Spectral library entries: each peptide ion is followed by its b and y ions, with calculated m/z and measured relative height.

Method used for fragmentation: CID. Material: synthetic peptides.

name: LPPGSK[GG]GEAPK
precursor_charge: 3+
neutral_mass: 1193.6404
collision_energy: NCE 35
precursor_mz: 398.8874
# peak_mz	I(rel)	Ion
211.144	0.15	b2
244.166	0.03	y2
315.203	0.03	y3
347.698	0.03	b6^2+
372.206	0.02	y6^2+
415.722	0.01	y7^2+
440.730	0.01	b8^2+
444.245	0.03	y4
452.250	0.01	b5
476.248	0.01	b9^2+
492.759	1.00	y9^2+
501.267	0.06	y5
541.285	0.27	y10^2+

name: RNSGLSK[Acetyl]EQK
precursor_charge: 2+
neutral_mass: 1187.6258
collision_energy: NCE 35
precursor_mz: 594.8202
# peak_mz	I(rel)	Ion
271.151	0.03	b2
275.171	0.15	y2
358.183	0.04	b3
387.721	0.01	y6^2+
393.217	0.02	b7^2+
404.214	0.05	y3
415.205	0.05	b4
457.738	0.06	b8^2+
516.770	0.05	y9^2+
521.767	0.05	b9^2+
528.289	0.35	b5
574.320	0.13	y4
615.321	0.18	b6
661.352	0.15	y5
774.436	0.03	y6
785.426	0.45	b7
831.457	0.04	y7
914.469	1.00	b8
918.489	0.05	y8
1032.532	0.07	y9
1042.528	0.47	b9

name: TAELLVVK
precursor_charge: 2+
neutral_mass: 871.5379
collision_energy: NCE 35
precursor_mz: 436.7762
# peak_mz	I(rel)	Ion
147.113	0.02	y1
173.092	0.26	b2
246.181	0.04	y2
302.135	0.07	b3
345.250	0.06	y3
386.252	0.02	y7^2+
415.219	0.04	b4
458.334	0.08	y4
528.303	0.03	b5
571.418	0.18	y5
627.371	0.03	b6
700.460	1.00	y6
726.440	0.04	b7
771.497	0.05	y7

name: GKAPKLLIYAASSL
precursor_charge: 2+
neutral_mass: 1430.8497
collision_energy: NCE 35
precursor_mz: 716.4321
# peak_mz	I(rel)	Ion
219.134	0.05	y2
257.161	0.09	b3
306.166	0.11	y3
354.214	0.02	b4
354.742	0.02	b7^2+
377.203	0.08	y4
411.284	0.03	b8^2+
448.240	0.15	y5
482.309	0.09	b5
492.816	0.06	b9^2+
528.334	0.30	b10^2+
539.829	0.07	y10^2+
563.853	0.66	b11^2+
588.355	0.12	y11^2+
595.393	0.49	b6
607.369	0.74	b12^2+
611.304	0.42	y6
623.874	0.47	y12^2+
650.885	0.94	b13^2+
687.921	0.24	y13^2+
708.477	1.00	b7
724.388	0.12	y7
821.561	0.89	b8
837.472	0.14	y8
950.556	0.07	y9
984.624	0.58	b9
1055.661	0.44	b10
1078.651	0.02	y10
1126.698	0.67	b11
1175.703	0.44	y11
1213.730	0.14	b12
1246.741	0.23	y12
1300.762	0.03	b13

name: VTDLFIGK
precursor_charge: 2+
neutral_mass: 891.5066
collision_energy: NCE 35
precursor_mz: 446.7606
# peak_mz	I(rel)	Ion
201.123	0.30	b2
204.134	0.06	y2
316.150	0.04	b3
317.218	0.05	y3
397.226	0.02	y7^2+
429.234	0.06	b4
464.287	0.12	y4
576.303	0.03	b5
577.371	0.09	y5
689.387	0.05	b6
692.398	1.00	y6
793.445	0.24	y7

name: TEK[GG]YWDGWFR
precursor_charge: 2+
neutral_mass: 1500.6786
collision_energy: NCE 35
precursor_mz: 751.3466
# peak_mz	I(rel)	Ion
322.187	0.09	y2
473.235	0.24	b3
508.267	0.04	y3
565.288	0.28	y4
636.299	1.00	b4
680.315	0.21	y5
700.823	0.02	y9^2+
822.378	0.09	b5
866.394	0.36	y6
937.405	0.12	b6
994.427	0.01	b7
1029.458	0.44	y7
1180.506	0.07	b8
1271.596	0.06	y8
1327.574	0.04	b9

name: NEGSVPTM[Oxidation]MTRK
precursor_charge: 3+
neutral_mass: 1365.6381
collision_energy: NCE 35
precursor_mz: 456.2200
# peak_mz	I(rel)	Ion
244.093	0.16	b2
440.723	0.29	y7^2+
490.257	0.08	y8^2+
533.773	0.10	y9^2+
562.284	1.00	y10^2+
626.805	0.09	y11^2+

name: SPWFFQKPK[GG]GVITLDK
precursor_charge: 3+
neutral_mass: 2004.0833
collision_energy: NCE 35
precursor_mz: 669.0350
# peak_mz	I(rel)	Ion
262.140	0.02	y2
371.171	0.10	b3
375.224	0.01	y3
476.271	0.03	y4
509.761	0.01	b8^2+
518.240	0.08	b4
542.822	0.25	y9^2+
589.356	0.05	y5
606.869	0.16	y10^2+
630.830	0.11	b9^2+
659.341	0.03	b10^2+
688.424	0.02	y6
708.875	0.01	b11^2+
744.433	1.00	y12^2+
765.417	0.03	b12^2+
793.367	0.05	b6
815.941	0.02	b13^2+
817.967	0.47	y13^2+
872.483	0.03	b14^2+
911.007	0.55	y14^2+
921.462	0.04	b7
929.996	0.07	b15^2+
959.533	0.01	y15^2+
1084.636	0.07	y9

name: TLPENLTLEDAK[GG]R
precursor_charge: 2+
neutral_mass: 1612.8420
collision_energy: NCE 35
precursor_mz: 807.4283
# peak_mz	I(rel)	Ion
417.257	0.02	y2
488.294	0.05	y3
555.277	0.01	b5
587.315	0.01	y9^2+
603.321	0.06	y4
651.836	0.01	y10^2+
668.361	0.03	b6
700.362	1.00	y11^2+
732.363	0.09	y5
756.904	0.01	y12^2+
769.409	0.01	b7
845.448	0.06	y6
946.495	0.10	y7
1011.536	0.01	b9
1059.579	0.02	y8
1126.563	0.01	b10
1173.622	0.02	y9
1399.718	0.04	y11
1439.738	0.02	b12

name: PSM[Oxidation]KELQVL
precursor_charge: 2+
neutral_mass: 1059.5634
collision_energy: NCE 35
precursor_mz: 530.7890
# peak_mz	I(rel)	Ion
185.092	0.03	b2
230.615	0.02	b4^2+
231.170	0.14	y2
295.136	0.02	b5^2+
332.127	0.04	b3
351.678	0.02	b6^2+
359.229	0.07	y3
365.229	0.02	y6^2+
415.707	0.14	b7^2+
438.747	0.01	y7^2+
460.222	0.05	b4
465.242	1.00	b8^2+
472.313	0.09	y4
482.263	0.08	y8^2+
589.265	0.09	b5
601.356	0.02	y5
702.349	0.11	b6
729.451	0.05	y6
830.408	0.24	b7
876.486	0.07	y7
929.476	0.03	b8
963.518	0.06	y8

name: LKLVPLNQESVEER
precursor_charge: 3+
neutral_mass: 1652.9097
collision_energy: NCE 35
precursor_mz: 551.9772
# peak_mz	I(rel)	Ion
175.119	0.04	y1
217.106	0.02	y3^2+
227.673	0.03	b4^2+
242.186	0.03	b2
266.640	0.03	y4^2+
276.199	0.03	b5^2+
304.162	0.20	y2
310.156	0.03	y5^2+
355.270	0.02	b3
374.677	0.17	y6^2+
389.763	0.35	b7^2+
433.204	0.81	y3
438.707	0.57	y7^2+
453.792	0.88	b8^2+
454.339	0.45	b4
495.728	0.11	y8^2+
518.313	0.73	b9^2+
532.273	0.66	y4
552.270	0.01	y9^2+
561.830	0.32	b10^2+
611.364	0.42	b11^2+
619.305	0.80	y5
650.331	0.06	y11^2+
664.476	0.05	b6
675.885	0.15	b12^2+
706.873	0.06	y12^2+
740.406	0.12	b13^2+
748.347	1.00	y6
770.920	0.13	y13^2+
778.519	0.53	b7
876.406	0.22	y7
906.577	0.14	b8
990.449	0.02	y8
1035.620	0.01	b9

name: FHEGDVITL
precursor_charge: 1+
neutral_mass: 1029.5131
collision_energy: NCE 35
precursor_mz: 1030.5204
# peak_mz	I(rel)	Ion
414.177	0.05	b3
471.199	0.01	b4
586.226	0.11	b5
685.294	0.49	b6
746.393	0.04	y7
798.378	1.00	b7
883.452	0.03	y8
899.426	0.36	b8

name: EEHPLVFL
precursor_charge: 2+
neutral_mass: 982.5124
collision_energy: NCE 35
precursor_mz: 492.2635
# peak_mz	I(rel)	Ion
247.106	0.02	b4^2+
279.170	1.00	y2
303.648	0.01	b5^2+
353.182	0.01	b6^2+
378.239	0.04	y3
396.151	0.13	b3
426.716	0.17	b7^2+
427.742	0.10	y7^2+
588.376	0.06	y5
606.288	0.04	b5
705.357	0.72	b6
725.434	0.02	y6
852.425	0.44	b7